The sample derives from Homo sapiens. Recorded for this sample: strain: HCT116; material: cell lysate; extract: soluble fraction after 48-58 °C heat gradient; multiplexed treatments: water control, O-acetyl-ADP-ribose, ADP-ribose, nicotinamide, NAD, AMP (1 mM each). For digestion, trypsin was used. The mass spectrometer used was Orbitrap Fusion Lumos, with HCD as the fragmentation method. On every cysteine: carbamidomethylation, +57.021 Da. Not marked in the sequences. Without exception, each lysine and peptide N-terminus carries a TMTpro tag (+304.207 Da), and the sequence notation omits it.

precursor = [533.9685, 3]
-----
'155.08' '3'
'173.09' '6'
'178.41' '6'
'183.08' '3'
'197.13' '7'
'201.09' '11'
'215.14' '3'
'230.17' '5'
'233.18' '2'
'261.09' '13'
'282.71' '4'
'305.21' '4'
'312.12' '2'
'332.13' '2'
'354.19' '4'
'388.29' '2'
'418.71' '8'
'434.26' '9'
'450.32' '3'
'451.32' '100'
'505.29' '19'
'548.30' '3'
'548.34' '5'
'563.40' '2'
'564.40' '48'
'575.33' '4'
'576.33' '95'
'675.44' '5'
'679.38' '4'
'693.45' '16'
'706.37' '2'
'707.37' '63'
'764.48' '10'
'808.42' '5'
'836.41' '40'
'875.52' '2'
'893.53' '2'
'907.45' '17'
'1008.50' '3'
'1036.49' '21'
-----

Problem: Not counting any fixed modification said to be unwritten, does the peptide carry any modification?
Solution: No, none.

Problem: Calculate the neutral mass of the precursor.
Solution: The expression (m/z − 1.00728) × 3 evaluates to 1598.884 Da.

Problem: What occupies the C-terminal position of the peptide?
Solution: It is lysine (K).

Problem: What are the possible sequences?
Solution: EAAMEAEIK (confident)

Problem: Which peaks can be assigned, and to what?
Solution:
y(1)	451.32
b(3)	576.33
b(4)	707.37
y(2)	564.40
b(5)	836.41
b(7)	1036.49
b(2)	505.29
b(6)	907.45
y(3)	693.45
ME internal	261.09
EA internal	201.09
y(4)	764.48
b(1)	434.26
EA-CO internal	173.09
a(3)	548.34
y(3)-H2O	675.44
a(5)	808.42
a(4)	679.38
cleaved tag	305.21
y(2)²⁺	282.71
EA-H2O internal	183.08
a(7)	1008.50
y(7)²⁺	548.30
AME internal	332.13
y(5)	893.53
y(5)-H2O	875.52

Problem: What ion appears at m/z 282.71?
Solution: That peak, m/z 282.71, is y(2)²⁺: the last 2 residues (IK), charge 2+.

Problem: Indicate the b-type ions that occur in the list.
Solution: b1, b2, b3, b4, b5, b6 and b7.

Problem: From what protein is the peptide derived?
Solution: Transcription elongation regulator 1 (TCERG1, O14776), residues 641 to 649.